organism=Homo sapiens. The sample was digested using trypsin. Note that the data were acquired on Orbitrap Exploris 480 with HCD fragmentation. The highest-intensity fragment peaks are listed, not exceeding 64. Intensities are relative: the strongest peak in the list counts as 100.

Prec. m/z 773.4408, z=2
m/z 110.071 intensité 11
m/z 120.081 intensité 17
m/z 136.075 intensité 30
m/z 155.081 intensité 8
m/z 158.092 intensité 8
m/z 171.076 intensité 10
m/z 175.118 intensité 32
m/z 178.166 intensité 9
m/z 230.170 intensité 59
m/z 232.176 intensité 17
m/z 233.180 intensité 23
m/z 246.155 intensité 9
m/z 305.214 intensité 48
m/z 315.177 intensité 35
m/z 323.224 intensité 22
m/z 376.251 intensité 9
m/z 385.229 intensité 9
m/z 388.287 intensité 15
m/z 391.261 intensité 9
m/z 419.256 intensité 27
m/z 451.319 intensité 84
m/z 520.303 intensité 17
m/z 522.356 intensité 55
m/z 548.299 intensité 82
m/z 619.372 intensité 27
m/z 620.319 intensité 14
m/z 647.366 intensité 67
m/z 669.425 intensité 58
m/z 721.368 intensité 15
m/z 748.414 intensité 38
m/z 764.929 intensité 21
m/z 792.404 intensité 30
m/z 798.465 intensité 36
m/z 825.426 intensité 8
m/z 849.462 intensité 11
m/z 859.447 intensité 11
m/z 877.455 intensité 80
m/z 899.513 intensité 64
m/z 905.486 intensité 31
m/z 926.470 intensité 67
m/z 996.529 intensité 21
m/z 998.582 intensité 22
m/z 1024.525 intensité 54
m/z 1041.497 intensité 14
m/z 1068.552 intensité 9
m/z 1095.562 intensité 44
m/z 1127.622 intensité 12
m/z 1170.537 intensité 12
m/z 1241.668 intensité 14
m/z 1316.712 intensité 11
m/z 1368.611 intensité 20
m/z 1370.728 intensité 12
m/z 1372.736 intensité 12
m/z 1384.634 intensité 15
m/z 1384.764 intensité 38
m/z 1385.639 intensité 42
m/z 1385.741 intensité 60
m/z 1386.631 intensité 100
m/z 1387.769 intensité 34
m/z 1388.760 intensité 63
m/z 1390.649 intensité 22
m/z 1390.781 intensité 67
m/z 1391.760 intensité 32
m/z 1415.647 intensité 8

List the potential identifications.
1. (tmtpro)-NEVTEFAK(tmtpro) (prob. 99%)

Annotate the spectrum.
120.081 (immonium F) | 305.214 (cleaved tag) | 391.261 (a1) | 419.256 (b1) | 451.319 (y1) | 520.303 (a2) | 522.356 (y2) | 548.299 (b2) | 619.372 (a3) | 647.366 (b3) | 669.425 (y3) | 748.414 (b4) | 764.929 (precursor-NH3²⁺) | 798.465 (y4) | 849.462 (a5) | 859.447 (b5-H2O) | 877.455 (b5) | 899.513 (y5) | 996.529 (a6) | 998.582 (y6) | 1024.525 (b6) | 1095.562 (b7) | 1127.622 (y7)

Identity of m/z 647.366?
The ion observed at m/z 647.366 is b3. It represents the first 3 residues (NEV), charge 1+.